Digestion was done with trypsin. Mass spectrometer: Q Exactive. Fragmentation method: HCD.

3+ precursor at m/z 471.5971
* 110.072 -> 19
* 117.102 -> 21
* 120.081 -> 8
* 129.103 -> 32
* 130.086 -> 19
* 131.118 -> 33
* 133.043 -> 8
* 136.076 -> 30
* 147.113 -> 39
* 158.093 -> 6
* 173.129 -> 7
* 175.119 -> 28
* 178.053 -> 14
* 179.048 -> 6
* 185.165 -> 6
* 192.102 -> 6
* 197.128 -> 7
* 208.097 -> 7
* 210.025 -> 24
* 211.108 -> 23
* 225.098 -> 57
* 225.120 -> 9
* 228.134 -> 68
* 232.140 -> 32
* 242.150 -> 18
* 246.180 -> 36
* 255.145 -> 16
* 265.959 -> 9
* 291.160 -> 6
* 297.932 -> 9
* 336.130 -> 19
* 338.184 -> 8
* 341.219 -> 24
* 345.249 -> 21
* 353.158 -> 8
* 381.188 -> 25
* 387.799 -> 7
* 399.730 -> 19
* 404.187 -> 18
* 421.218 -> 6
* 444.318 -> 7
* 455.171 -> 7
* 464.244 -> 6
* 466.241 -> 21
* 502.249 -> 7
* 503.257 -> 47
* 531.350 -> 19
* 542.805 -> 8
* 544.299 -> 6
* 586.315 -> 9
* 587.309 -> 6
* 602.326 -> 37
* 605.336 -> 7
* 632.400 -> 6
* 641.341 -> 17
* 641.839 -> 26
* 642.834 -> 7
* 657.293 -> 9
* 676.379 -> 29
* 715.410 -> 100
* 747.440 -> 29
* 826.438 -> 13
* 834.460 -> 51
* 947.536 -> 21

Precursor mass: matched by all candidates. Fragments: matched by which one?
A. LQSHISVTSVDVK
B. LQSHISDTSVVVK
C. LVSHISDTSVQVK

LQSHISDTSVVVK (B). Number of matched b and y ions: 8 for A, 13 for B and 2 for C.

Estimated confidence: 99%
Fragment ions: 147.113 y1, 246.180 y2, 345.249 y3, 173.129 y3^2, 444.318 y4, 531.350 y5, 632.400 y6, 834.460 y8, 947.536 y9, 542.805 y10^2, 586.315 y11^2, 242.150 b2, 466.241 b4, 129.103 y1-18, 130.086 y1-17, 641.341 y12-18^2, 641.839 y12-17^2, 225.120 b2-17, 338.184 internal-SHI, 353.158 internal-QSH, 110.072 immonium H